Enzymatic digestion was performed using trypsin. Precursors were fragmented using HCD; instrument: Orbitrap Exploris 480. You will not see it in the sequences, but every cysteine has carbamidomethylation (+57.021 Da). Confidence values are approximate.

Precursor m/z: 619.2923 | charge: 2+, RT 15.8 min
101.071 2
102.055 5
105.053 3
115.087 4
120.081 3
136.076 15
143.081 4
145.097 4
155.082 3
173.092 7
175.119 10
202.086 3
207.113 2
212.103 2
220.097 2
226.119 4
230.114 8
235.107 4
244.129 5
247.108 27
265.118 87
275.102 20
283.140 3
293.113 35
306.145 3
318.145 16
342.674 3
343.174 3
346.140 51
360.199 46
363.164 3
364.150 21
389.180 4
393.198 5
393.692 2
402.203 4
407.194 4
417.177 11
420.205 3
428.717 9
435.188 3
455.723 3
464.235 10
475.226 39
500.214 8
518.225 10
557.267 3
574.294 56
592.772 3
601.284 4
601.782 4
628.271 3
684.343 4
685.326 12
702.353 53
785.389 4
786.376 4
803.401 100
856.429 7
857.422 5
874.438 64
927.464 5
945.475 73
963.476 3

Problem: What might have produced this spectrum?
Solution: EYAATQVDGQR
How sure: very high

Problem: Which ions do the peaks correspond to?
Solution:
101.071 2 imm Q
102.055 5 a1+
105.053 3 unassigned
115.087 4 internal AA-CO
120.081 3 unassigned
136.076 15 imm Y
143.081 4 internal AA
145.097 4 internal AT-CO
155.082 3 internal AT-H2O
173.092 7 internal AT
175.119 10 y1+
202.086 3 unassigned
207.113 2 internal YA-CO
212.103 2 internal TQ-H2O
220.097 2 unassigned
226.119 4 internal AAT-H2O
230.114 8 internal TQ
235.107 4 internal YA
244.129 5 internal AAT
247.108 27 unassigned
265.118 87 a2+
275.102 20 b2-H2O+
283.140 3 unassigned
293.113 35 b2+
306.145 3 internal YAA
318.145 16 unassigned
342.674 3 y6-H2O++
343.174 3 y3-NH3+
346.140 51 b3-H2O+
360.199 46 y3+
363.164 3 unassigned
364.150 21 b3+
389.180 4 unassigned
393.198 5 y7-H2O++
393.692 2 y7-NH3++
402.203 4 y7++
407.194 4 a4+
417.177 11 b4-H2O+
420.205 3 unassigned
428.717 9 y8-H2O++
435.188 3 b4+
455.723 3 unassigned
464.235 10 y9-H2O++
475.226 39 y4+
500.214 8 unassigned
518.225 10 b5-H2O+
557.267 3 y5-NH3+
574.294 56 y5+
592.772 3 unassigned
601.284 4 unassigned
601.782 4 unassigned
628.271 3 unassigned
684.343 4 y6-H2O+
685.326 12 y6-NH3+
702.353 53 y6+
785.389 4 y7-H2O+
786.376 4 y7-NH3+
803.401 100 y7+
856.429 7 y8-H2O+
857.422 5 unassigned
874.438 64 y8+
927.464 5 y9-H2O+
945.475 73 y9+
963.476 3 unassigned

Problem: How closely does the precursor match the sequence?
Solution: The deviation from the calculated m/z of 619.2940 is -2.8 ppm.

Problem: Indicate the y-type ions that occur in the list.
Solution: y1, y3, y4, y5, y6, y7, y8 and y9.

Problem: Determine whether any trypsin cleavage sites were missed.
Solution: The peptide contains none.